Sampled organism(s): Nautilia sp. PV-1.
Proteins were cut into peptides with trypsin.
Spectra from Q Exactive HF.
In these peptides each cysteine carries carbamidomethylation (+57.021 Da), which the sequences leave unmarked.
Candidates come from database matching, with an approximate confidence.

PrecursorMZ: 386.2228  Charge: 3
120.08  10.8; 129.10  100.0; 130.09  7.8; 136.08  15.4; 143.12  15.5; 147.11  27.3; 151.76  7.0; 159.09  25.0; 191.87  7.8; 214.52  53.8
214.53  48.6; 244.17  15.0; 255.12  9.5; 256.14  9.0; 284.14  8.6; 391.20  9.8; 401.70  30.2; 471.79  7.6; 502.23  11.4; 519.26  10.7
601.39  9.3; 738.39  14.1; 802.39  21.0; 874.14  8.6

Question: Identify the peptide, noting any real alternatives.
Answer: IKLPWQM[Oxidation]PK (confidence 0.99)

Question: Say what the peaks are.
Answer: 147.11: y1+, 244.17: y2+, 391.20: y3+, 519.26: y4+, 802.39: y6+, 401.70: y6++, 129.10: y1-H2O+, 130.09: y1-NH3+, 502.23: y4-NH3+, 738.39: y6-CH4SO+, 159.09: immonium W

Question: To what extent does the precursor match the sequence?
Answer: -0.7 ppm, based on a calculated m/z of 386.2231.

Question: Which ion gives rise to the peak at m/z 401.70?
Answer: The ion observed at m/z 401.70 is y6++. It represents the last 6 residues (PWQMPK), charge 2+.